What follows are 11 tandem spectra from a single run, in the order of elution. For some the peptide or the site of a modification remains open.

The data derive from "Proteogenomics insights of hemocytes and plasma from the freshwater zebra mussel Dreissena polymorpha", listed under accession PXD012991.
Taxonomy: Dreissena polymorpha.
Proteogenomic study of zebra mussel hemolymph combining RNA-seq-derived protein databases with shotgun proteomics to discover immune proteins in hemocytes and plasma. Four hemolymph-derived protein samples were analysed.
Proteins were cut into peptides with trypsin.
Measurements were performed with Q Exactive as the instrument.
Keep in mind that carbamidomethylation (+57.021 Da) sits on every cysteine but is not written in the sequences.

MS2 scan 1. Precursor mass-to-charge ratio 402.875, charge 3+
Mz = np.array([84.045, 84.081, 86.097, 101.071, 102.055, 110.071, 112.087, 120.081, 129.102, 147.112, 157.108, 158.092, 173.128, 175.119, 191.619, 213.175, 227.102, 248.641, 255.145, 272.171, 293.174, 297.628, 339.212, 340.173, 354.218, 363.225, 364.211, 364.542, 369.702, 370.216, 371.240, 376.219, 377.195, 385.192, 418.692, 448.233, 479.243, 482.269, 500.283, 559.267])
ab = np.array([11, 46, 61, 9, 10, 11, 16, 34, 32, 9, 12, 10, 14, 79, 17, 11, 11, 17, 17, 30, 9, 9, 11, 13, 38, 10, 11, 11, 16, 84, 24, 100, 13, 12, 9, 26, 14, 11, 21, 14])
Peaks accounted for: y1 = 175.119, y2 = 272.171, y3 = 371.240, y4 = 500.283, y6^2 = 364.211, b2^2 = 157.108, b4^2 = 297.628, b6^2 = 418.692, y1-NH3 = 158.092, y2-NH3 = 255.145, y4-H2O = 482.269, b3-H3PO4^2 = 191.619, b4-H3PO4^2 = 248.641, b6-H3PO4^2 = 369.702, precursor-H3PO4^3 = 370.216, immonium E-H2O = 84.045, immonium L/I = 86.097, immonium E = 102.055, immonium R-NH3 = 112.087
Call: RRS(ph)NLEVPR
How sure: very strong
Mods: phosphorylation on S3
Elemental formula: C46H84N19O17P
Bond coverage: 7 of 8

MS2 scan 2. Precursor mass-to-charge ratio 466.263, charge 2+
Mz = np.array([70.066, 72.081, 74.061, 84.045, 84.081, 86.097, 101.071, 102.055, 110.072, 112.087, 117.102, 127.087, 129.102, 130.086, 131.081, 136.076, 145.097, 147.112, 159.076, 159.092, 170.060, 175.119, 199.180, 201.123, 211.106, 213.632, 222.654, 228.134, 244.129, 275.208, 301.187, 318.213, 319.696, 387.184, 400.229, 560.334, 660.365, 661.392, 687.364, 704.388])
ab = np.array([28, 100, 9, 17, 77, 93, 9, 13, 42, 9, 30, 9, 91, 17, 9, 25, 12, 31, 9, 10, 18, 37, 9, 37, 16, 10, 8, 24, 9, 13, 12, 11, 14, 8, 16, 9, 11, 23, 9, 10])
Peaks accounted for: y1 = 147.112, y2 = 318.213, y6 = 704.388, b2 = 228.134, y1-H2O = 129.102, y1-NH3 = 130.086, y6-NH3 = 687.364, b2-NH3 = 211.106, a3 = 301.187, immonium V = 72.081, immonium T = 74.061, immonium Q-NH3 = 84.045, immonium K-NH3 = 84.081, immonium L/I = 86.097, immonium Q = 101.071
Call: VQTGIDK(carb)K
How sure: very weak

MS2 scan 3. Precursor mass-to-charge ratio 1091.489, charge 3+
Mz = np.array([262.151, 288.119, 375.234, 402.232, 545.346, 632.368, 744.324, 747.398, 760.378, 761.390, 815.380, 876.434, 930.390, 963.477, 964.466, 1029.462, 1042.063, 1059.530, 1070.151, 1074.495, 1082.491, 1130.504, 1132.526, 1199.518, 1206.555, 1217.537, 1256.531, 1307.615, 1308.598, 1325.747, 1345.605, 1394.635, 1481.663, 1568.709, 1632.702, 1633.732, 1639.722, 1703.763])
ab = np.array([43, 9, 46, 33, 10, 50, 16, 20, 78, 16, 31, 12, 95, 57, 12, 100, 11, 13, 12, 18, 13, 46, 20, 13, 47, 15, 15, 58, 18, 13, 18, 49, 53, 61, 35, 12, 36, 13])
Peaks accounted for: y2 = 262.151, y3 = 375.234, y5 = 545.346, y6 = 632.368, y7 = 747.398, y8 = 876.434, y9 = 963.477, y11 = 1206.555, y12 = 1307.615, y13 = 1394.635, y14 = 1481.663, y15 = 1568.709, y16 = 1639.722, b6 = 744.324, b7 = 815.380, b8 = 930.390, b9 = 1029.462, b10 = 1130.504, b11 = 1217.537, b12 = 1345.605, b15 = 1632.702, b16 = 1703.763, y10-NH3 = 1074.495, b11-H2O = 1199.518, internal-SAE = 288.119
Call: SNQREEADVTSQSAEASSSTDQSEDSGIISR as its M+1 isotope
How sure: very strong
Mods: none
Elemental formula: C126H207N41O61
Bond coverage: 20 of 30

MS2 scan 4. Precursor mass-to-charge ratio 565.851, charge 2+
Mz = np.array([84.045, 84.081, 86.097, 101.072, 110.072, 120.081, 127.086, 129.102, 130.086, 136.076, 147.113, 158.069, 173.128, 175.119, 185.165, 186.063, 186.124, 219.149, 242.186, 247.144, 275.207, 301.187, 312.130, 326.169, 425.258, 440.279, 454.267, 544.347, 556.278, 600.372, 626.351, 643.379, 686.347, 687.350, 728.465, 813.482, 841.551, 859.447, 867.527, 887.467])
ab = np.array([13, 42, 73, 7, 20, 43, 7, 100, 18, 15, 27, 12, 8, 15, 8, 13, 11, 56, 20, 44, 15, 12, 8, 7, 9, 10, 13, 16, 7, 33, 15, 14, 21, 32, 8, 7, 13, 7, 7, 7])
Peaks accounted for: y1 = 147.113, y2 = 275.207, y5 = 600.372, y6 = 728.465, y7 = 841.551, y1-H2O = 129.102, y1-NH3 = 130.086, internal-PID = 326.169, internal-KPID = 454.267, immonium K-NH3 = 84.081, immonium L/I = 86.097, immonium F = 120.081
Call: (carb)-FVIKPIDKK
How sure: weak
Alternatives: FVIKPIDK(carb)K, very weak

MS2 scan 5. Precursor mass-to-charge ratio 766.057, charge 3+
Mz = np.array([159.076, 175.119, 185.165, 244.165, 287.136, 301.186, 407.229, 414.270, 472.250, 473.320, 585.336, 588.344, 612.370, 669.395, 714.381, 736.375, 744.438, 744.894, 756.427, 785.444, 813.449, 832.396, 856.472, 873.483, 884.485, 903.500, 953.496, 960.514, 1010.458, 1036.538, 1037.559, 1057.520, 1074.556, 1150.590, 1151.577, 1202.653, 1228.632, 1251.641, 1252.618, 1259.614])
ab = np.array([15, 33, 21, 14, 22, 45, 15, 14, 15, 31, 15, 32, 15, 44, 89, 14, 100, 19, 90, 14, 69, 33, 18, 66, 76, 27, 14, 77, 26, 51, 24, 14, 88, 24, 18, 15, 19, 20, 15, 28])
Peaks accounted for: y1 = 175.119, y4 = 473.320, y5 = 588.344, y7 = 744.438, y8 = 873.483, y9 = 1036.538, y10 = 1150.590, y11 = 1251.641, b4 = 472.250, b5 = 585.336, b6 = 714.381, b7 = 813.449, b7^2 = 407.229, b8 = 884.485, b11 = 1259.614
Call: IRSDIEVACTNYEGVDAVKR as its M+1 isotope
How sure: very strong
Mods: only the fixed ones
Elemental formula: C96H159N29O34S
Bond coverage: 13 of 19

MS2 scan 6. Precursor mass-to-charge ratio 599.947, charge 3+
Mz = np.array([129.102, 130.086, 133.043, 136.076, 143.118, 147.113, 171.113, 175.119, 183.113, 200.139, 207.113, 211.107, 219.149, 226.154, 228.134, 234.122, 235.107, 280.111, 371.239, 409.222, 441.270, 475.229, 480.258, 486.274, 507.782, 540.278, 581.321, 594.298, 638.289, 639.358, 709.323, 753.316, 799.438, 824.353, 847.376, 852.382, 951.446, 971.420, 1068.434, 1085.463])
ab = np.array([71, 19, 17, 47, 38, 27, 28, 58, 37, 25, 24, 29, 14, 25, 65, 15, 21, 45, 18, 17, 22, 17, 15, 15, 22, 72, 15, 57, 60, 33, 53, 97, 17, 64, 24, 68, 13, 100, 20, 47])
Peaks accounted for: y1 = 175.119, y4 = 475.229, y5 = 638.289, y6 = 753.316, y7 = 852.382, y8 = 951.446, b8 = 847.376, a1 = 133.043, a2 = 280.111, internal-PKN(deam)GAA = 540.278, immonium Y = 136.076
Call: CFPKN(deam)GAAVVDYNGER
How sure: moderate

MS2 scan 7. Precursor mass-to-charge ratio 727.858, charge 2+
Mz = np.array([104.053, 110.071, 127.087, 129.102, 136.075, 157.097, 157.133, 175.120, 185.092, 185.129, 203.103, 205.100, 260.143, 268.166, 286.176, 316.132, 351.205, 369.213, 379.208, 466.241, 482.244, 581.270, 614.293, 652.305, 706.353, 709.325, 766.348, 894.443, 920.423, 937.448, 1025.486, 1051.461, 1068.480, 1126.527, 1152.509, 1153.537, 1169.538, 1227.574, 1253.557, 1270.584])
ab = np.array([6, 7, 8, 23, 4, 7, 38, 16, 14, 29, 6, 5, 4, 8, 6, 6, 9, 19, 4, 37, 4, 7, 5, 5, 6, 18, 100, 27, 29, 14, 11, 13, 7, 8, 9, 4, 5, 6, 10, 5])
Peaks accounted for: y1 = 175.120, y3 = 379.208, y4 = 466.241, y5 = 581.270, y6 = 652.305, y7 = 709.325, y8 = 766.348, y9 = 937.448, y10 = 1068.480, y11 = 1169.538, y12 = 1270.584, b2 = 185.129, b3 = 286.176, y9-NH3 = 920.423, y10-NH3 = 1051.461, y11-NH3 = 1152.509, y12-NH3 = 1253.557, b3-H2O = 268.166, b4-H2O = 369.213, a2 = 157.133, internal-TT-H2O = 185.092, internal-TT = 203.103, immonium M = 104.053
Call: AITTMK(carb)GGADSGFR
How sure: strong
Mods: carbamylation on K6
Elemental formula: C60H99N19O21S
Bond coverage: 11 of 13

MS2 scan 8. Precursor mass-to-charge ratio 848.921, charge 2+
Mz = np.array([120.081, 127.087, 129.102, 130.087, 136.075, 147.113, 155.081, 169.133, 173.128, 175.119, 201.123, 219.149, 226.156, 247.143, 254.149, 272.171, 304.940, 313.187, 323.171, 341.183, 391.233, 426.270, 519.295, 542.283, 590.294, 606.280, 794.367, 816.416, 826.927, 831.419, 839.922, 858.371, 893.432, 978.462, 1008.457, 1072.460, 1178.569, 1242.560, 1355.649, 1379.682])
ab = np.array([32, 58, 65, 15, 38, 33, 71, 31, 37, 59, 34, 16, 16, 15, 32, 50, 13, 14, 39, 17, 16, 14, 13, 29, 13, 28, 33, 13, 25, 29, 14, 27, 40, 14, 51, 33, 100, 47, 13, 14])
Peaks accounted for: y1 = 175.119, y4 = 606.280, y6 = 858.371, y8 = 1072.460, y10 = 1242.560, y11 = 1355.649, b2 = 155.081, b3 = 254.149, b4 = 341.183, y4-CH4SO = 542.283, y6-CH4SO = 794.367, y7-CH4SO = 893.432, y8-CH4SO = 1008.457, y10-CH4SO = 1178.569, b4-H2O = 323.171, a2 = 127.087, a3 = 226.156, a4 = 313.187, precursor-CH4SO^2 = 816.416, immonium F = 120.081
Call: GPVSIGIDVHDM(ox)HFR as its M+1 isotope
How sure: very strong
Mods: oxidation on M12
Elemental formula: C74H114N22O22S
Bond coverage: 8 of 14

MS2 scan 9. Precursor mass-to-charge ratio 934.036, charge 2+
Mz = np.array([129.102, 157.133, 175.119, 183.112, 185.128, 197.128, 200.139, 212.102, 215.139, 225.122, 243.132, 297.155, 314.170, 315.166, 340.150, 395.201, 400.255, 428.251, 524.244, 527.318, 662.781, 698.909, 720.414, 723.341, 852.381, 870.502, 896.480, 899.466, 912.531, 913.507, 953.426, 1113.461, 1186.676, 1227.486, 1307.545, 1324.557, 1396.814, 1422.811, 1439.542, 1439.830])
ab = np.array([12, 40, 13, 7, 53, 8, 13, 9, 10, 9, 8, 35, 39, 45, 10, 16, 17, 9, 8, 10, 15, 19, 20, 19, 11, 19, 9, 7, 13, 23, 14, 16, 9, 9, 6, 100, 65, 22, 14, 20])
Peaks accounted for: none made
Call: not identified

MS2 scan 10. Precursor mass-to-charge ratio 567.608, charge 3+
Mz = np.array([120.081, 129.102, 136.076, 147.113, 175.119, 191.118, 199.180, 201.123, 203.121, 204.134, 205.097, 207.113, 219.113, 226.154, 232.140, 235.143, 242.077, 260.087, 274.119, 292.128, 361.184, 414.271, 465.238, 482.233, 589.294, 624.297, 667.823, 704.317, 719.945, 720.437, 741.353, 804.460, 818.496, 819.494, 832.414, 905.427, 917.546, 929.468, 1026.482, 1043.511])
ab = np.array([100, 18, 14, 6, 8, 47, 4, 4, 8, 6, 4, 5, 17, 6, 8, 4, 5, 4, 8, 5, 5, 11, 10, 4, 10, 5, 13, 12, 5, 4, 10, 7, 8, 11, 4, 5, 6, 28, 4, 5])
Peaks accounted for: y1 = 175.119, y2 = 232.140, y3 = 361.184, y5 = 589.294, y6 = 704.317, y7 = 832.414, y8 = 929.468, y8^2 = 465.238, y9 = 1043.511, y11^2 = 624.297, y12^2 = 667.823, y13^2 = 741.353, b2 = 219.113, y9-NH3 = 1026.482, a2 = 191.118, internal-GF = 205.097, internal-PK = 226.154, internal-FSG-H2O = 274.119, internal-FSG = 292.128, immonium F = 120.081
Call: AFFSGFNPKDVEEGR as its M+1 isotope
How sure: very strong
Mods: none
Elemental formula: C77H110N20O24
Bond coverage: 11 of 14

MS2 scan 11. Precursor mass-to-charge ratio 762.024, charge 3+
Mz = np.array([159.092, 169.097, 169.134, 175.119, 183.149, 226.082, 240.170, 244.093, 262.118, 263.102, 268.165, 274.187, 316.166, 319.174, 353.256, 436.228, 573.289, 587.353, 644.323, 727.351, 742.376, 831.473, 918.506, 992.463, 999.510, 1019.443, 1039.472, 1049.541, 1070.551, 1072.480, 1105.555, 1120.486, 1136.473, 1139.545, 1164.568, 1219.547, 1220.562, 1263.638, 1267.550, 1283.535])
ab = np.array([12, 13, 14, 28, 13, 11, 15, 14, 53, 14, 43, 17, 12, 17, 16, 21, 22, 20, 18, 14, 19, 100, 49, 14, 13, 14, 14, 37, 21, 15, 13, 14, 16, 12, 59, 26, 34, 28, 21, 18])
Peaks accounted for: y1 = 175.119, y3 = 436.228, y4 = 573.289, y5 = 644.323, y8 = 1019.443, y9 = 1120.486, y10 = 1283.535, b3 = 268.165, b10 = 1164.568, a3 = 240.170
Call: GPLLMQDFVYTDEMAHFNR
How sure: weak
Alternatives: GPLLM(ox)QDFVFTDEMAHFNR, weak